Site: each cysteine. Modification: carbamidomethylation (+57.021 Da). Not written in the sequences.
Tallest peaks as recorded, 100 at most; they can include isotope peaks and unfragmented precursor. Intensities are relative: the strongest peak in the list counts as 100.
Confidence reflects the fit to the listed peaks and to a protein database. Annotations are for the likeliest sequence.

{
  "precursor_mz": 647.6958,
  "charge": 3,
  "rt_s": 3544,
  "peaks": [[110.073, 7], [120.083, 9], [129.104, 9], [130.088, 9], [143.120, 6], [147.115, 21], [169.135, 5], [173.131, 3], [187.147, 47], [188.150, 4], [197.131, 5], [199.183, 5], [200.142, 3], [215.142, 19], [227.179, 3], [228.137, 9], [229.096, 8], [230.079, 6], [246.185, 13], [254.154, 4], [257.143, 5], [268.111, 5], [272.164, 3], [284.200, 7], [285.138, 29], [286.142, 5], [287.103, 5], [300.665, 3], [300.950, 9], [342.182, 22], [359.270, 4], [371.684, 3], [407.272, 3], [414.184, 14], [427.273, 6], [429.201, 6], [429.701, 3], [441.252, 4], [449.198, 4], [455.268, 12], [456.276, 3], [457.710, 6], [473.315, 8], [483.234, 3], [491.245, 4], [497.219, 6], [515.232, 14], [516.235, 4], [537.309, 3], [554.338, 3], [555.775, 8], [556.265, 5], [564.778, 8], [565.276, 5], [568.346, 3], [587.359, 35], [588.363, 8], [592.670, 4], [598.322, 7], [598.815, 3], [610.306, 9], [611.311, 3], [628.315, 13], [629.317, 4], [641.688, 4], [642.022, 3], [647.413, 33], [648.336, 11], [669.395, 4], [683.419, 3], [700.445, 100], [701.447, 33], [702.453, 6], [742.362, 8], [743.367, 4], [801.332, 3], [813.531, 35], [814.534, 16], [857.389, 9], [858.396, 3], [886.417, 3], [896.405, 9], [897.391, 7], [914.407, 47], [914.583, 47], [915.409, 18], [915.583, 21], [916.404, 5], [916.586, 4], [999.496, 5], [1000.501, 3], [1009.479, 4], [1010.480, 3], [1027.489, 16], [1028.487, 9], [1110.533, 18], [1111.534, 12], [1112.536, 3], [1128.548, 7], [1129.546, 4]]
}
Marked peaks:
| m/z | ion |
|---|---|
| 147.12 | y1 +K |
| 246.19 | y2 +V |
| 359.27 | y3 +I |
| 473.32 | y4 +N |
| 587.36 | y5 +N |
| 700.45 | y6 +L |
| 813.53 | y7 +I |
| 407.27 | y7^2 |
| 914.58 | y8 +T |
| 285.14 | b2 +FH |
| 414.18 | b3 +E |
| 515.23 | b4 +T |
| 628.32 | b5 +I |
| 742.36 | b6 +N |
| 371.68 | b6^2 |
| 857.39 | b7 +D |
| 429.20 | b7^2 |
| 914.41 | b8 +G |
| 457.71 | b8^2 |
| 1027.49 | b9 +L |
| 1128.55 | b10 +T |
| 564.78 | b10^2 |
| 129.10 | y1-H2O |
| 130.09 | y1-NH3 |
| 683.42 | y6-NH3 |
| 497.22 | b4-H2O |
| 610.31 | b5-H2O |
| 896.41 | b8-H2O |
| 897.39 | b8-NH3 |
| 449.20 | b8-NH3^2 |
| 1009.48 | b9-H2O |
| 1110.53 | b10-H2O |
| 555.78 | b10-H2O^2 |
| 556.27 | b10-NH3^2 |
| 257.14 | a2 |
| 886.42 | a8 |
| 999.50 | a9 |
| 641.69 | precursor-H2O^3 |
| 187.15 | int TI-CO |
| 197.13 | int TI-H2O |
| 199.18 | int IL-CO |
| 200.14 | int IN-CO |
| 215.14 | int TI |
| 227.18 | int IL |
| 228.14 | int IN |
| 229.10 | int NN |
| 230.08 | int ND |
| 254.15 | int GLT-H2O |
| 272.16 | int GLT |
| 286.14 | int DGL |
| 287.10 | int NDG |
| 342.18 | int LNN |
| 441.25 | int NNIV |
| 455.27 | int ILNN |
| 110.07 | immonium H |
| 120.08 | immonium F |
| 188.15 | int TI-CO 13C |
| 429.70 | b7^2 13C |
| 456.28 | int ILNN 13C |
| 516.24 | b4 13C |
| 565.28 | b10^2 13C |
| 588.36 | y5 13C |
| 611.31 | b5-H2O 13C |
| 629.32 | b5 13C |
| 642.02 | precursor-H2O^3 13C |
| 701.45 | y6 13C |
| 702.45 | y6 13C2 |
| 743.37 | b6 13C |
| 814.53 | y7 13C |
| 858.40 | b7 13C |
| 915.41 | b8 13C |
| 915.58 | y8 13C |
| 916.59 | y8 13C2 |
| 1000.50 | a9 13C |
| 1010.48 | b9-H2O 13C |
| 1028.49 | b9 13C |
| 1111.53 | b10-H2O 13C |
| 1112.54 | b10-H2O 13C2 |
| 1129.55 | b10 13C |
Possible peptides:
1) FHETINDGLTILNNIVK [fairly high, 95%]
2) FHETINDGLTILNNLVK [very low, 5%]
PTMs: none; Elemental formula: C87H141N23O27; Calculated monoisotopic mass: 1940.0367 Da; Precursor error: +14.8 ppm; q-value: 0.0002; Precursor neutral mass: 1940.066 Da; Order not fixed by the main ion series: F1-H2

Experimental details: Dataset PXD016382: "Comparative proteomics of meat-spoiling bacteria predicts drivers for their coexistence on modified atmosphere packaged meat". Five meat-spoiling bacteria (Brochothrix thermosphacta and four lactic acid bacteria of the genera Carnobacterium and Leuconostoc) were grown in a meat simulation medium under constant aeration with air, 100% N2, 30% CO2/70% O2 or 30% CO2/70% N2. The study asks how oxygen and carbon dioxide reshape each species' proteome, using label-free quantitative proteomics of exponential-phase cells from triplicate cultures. The sample: material: bacterial cells; medium: meat simulation medium; time: exponential growth phase. The digestion used trypsin. Instrument = Q Exactive HF-X; fragmentation = HCD.